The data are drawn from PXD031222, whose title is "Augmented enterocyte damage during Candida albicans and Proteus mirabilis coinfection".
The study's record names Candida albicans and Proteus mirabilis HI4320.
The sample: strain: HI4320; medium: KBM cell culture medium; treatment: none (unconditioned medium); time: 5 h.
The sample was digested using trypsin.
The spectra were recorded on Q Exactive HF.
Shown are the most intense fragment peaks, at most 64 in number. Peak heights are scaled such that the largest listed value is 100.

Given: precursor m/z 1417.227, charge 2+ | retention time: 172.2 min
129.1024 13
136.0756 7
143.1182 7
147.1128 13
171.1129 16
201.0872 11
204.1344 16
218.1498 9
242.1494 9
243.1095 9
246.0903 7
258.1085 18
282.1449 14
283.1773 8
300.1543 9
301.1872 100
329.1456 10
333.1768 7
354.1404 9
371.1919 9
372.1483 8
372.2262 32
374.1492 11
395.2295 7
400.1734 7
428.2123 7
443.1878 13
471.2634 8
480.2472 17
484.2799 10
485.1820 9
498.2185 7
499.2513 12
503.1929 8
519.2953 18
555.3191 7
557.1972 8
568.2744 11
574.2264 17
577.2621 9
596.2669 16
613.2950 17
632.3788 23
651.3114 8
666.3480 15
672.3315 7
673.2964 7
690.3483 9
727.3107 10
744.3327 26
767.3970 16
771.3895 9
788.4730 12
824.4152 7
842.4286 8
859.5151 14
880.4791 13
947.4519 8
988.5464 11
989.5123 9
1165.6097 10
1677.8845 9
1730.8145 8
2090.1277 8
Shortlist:
1) AVAEGANMPTTIAATDAFIEAGVLFAPGK 0.99
Formula: C127H201N31O40S | Explained intensity: 63% | Bond coverage: 17 of 28 | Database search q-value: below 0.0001 | Species: Proteus mirabilis | Residues whose order the peaks leave open: A1-V2, P9-I12, A13-I19, G22-V23
Peak annotations:
* 129.1024 = y1-H2O
* 143.1182 = a2
* 147.1128 = y1
* 171.1129 = b2
* 201.0872 = internal-AE
* 204.1344 = y2
* 242.1494 = b3
* 243.1095 = internal-GAN
* 246.0903 = internal-NM
* 258.1085 = internal-AEG
* 282.1449 = internal-VAE-H2O
* 283.1773 = y3-H2O
* 300.1543 = internal-VAE
* 301.1872 = y3
* 329.1456 = internal-AEGA
* 371.1919 = b4
* 372.2262 = y4
* 374.1492 = internal-GANM
* 428.2123 = b5
* 484.2799 = internal-PTTIA
* 499.2513 = b6
* 519.2953 = y5
* 596.2669 = b7-NH3
* 613.2950 = b7
* 632.3788 = y6
* 727.3107 = b8-NH3
* 744.3327 = b8
* 788.4730 = y8
* 859.5151 = y9
* 988.5464 = y10
* 1677.8845 = y17
* 2090.1277 = y21